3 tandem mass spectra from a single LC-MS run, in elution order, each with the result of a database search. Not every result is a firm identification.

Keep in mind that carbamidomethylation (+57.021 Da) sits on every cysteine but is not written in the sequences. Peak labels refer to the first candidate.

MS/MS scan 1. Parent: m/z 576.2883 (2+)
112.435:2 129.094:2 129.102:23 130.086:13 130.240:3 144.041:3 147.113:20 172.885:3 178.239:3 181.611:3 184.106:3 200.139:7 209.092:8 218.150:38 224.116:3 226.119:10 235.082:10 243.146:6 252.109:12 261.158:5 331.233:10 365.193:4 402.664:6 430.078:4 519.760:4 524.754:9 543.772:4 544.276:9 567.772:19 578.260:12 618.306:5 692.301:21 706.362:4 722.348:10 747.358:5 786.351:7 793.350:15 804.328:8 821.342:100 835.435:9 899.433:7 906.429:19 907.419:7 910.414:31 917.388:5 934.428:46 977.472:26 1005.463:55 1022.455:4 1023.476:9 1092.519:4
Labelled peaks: none made
Interpretation: none found

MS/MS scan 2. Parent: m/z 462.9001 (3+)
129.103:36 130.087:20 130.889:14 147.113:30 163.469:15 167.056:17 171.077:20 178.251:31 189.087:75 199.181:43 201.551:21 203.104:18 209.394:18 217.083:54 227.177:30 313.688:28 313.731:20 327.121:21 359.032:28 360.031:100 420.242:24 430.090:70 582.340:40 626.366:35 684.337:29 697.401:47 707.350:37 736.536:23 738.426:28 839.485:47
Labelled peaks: none made
Interpretation: not identified

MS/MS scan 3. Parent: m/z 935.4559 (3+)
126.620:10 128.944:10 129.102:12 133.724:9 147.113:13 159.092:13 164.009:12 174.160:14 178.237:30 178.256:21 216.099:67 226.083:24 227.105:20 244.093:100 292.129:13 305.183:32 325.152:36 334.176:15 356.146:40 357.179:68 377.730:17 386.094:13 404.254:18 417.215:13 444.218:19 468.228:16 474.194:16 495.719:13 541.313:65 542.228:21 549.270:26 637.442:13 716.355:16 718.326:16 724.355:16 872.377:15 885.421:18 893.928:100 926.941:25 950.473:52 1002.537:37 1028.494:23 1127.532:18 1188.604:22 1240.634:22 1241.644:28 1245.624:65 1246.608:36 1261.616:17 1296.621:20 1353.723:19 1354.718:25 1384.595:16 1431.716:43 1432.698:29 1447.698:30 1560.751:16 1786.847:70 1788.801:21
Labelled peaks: none made
Interpretation: no confident match

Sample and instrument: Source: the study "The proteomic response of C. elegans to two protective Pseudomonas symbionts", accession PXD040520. Organism of origin: Caenorhabditis elegans. The study asks how two protective Pseudomonas isolates from the natural C. elegans microbiota change the host proteome. Wild-type worms were raised on peptone-free medium plates with lawns of P. lurida MYb11, P. fluorescens MYb115 or the control E. coli OP50, and were harvested as young adults, with four biological replicates per diet. The digesting enzyme was trypsin. Instrument: Orbitrap Fusion Lumos (fragmentation by HCD).